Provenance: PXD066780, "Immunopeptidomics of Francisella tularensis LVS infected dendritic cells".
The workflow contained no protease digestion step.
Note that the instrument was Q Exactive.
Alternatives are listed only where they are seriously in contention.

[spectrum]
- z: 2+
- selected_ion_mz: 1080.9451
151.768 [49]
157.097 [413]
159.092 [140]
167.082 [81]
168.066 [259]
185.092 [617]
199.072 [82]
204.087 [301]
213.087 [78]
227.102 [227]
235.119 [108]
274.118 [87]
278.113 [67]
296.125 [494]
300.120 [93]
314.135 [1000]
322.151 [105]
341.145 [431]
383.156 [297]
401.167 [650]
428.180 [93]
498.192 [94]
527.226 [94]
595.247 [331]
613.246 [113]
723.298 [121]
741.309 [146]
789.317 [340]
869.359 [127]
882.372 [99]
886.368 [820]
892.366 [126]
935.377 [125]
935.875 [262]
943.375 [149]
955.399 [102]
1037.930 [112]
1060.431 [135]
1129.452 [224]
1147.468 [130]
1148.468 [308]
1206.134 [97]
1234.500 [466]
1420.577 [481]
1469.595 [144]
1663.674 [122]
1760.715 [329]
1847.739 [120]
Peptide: SPESPDQWSSSSPHSASDWS (confidence 99%)
Molecular formula: C91H125N25O37 | Theoretical neutral mass: 2159.8668 Da | Error: +4.1 ppm | Matched intensity: 83% | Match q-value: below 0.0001 | Source protein: Neurogenic locus notch homolog protein 2 (Notch2, O35516) | Protein positions: 2420-2439 | Organism: Mus musculus | Residues the ladder does not order: S1-P2, H14-D18, W19-S20
Assigned peaks: 157.097 -> a2, 159.092 -> immonium W, 167.082 -> b2-H2O, 185.092 -> b2, 213.087 -> PD internal, 227.102 -> PE internal, 235.119 -> PH internal, 274.118 -> y2-H2O, 296.125 -> b3-H2O, 300.120 -> SPD internal, 314.135 -> b3, 322.151 -> SPH internal, 341.145 -> PDQ internal, 383.156 -> b4-H2O, 401.167 -> b4, 428.180 -> SPDQ internal, 527.226 -> PDQW internal, 595.247 -> PHSASD internal, 613.246 -> b6, 723.298 -> b7-H2O, 741.309 -> b7, 789.317 -> y7, 869.359 -> b17-NH3 2+, 886.368 -> y8, 935.377 -> b18 2+, 935.875 -> b18 2+ isotope, 955.399 -> y9-H2O, 1060.431 -> y10, 1129.452 -> y11-H2O, 1147.468 -> y11, 1234.500 -> y12, 1420.577 -> y13, 1663.674 -> y15, 1760.715 -> y16, 1847.739 -> y17